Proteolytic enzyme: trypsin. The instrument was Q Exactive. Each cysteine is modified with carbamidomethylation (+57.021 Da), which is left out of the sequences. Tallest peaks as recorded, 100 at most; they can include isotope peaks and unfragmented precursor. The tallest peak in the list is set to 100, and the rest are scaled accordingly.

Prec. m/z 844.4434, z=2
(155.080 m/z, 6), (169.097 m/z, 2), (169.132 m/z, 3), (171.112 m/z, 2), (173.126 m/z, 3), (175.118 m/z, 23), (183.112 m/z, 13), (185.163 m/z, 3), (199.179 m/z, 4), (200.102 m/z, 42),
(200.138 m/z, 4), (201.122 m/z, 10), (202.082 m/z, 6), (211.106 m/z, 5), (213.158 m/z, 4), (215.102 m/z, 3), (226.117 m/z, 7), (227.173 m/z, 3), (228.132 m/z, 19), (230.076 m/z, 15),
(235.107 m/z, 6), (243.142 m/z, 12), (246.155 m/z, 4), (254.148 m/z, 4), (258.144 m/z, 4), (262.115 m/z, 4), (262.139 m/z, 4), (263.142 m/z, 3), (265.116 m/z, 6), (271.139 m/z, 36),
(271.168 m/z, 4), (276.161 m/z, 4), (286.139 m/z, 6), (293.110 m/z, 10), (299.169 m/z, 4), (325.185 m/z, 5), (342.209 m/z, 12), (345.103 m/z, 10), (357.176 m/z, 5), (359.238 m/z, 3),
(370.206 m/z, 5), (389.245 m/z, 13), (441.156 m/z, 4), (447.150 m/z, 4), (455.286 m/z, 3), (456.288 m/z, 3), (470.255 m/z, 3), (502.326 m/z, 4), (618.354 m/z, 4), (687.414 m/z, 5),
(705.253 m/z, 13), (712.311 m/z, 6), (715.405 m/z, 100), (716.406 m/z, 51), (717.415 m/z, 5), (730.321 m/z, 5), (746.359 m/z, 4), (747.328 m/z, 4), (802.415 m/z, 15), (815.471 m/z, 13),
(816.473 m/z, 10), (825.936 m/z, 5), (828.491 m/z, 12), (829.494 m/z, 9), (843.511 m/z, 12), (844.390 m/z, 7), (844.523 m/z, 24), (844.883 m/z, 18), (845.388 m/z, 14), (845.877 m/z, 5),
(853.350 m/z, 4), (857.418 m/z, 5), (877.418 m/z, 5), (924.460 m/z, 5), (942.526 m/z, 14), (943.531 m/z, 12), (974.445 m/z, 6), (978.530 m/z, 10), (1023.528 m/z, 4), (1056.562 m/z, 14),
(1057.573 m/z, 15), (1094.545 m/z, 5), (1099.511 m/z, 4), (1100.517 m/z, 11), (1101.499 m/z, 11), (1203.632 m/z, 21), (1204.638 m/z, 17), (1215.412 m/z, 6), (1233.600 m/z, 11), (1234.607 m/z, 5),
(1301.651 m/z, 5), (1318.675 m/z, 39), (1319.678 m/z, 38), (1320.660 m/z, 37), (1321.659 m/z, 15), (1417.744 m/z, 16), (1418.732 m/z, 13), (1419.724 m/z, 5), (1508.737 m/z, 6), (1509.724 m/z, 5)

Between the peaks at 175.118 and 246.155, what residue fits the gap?
Difference 71.037, in line with alanine (A) (residue mass 71.037).

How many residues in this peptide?
Residue count: 17.

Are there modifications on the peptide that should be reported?
The answer is no.

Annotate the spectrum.
175.118 y1, 246.155 y2, 359.238 y3, 618.354 y6, 715.405 y7, 828.491 y8, 942.526 y9, 1056.562 y10, 1203.632 y11, 1318.675 y12, 1417.744 y13, 200.102 b3, 271.139 b4, 370.206 b5, 342.209 y3-NH3, 1301.651 y12-NH3, 243.142 a4, 171.112 internal AV, 200.138 internal NI-CO, 215.102 internal VD, 228.132 internal NI, 262.115 internal FN, 286.139 internal AVD, 325.185 internal NIP, 357.176 internal AAVD, 716.406 y7 isotope, 717.415 y7 2nd isotope, 829.494 y8 isotope, 943.531 y9 isotope, 1057.573 y10 isotope, 1204.638 y11 isotope, 1319.678 y12 isotope

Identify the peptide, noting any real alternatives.
GAAAVDFNNIPTSAIAR (prob. 99%)

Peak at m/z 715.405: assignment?
What appears at m/z 715.405 is y7, namely the last 7 residues (PTSAIAR), charge 1+.

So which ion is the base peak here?
m/z: 715.405 | Ion: y7 | Description: the last 7 residues (PTSAIAR), charge 1+

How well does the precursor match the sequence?
The calculated m/z comes out at 844.4417, for an error of +2.0 ppm.

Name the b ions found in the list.
b3, b4 and b5.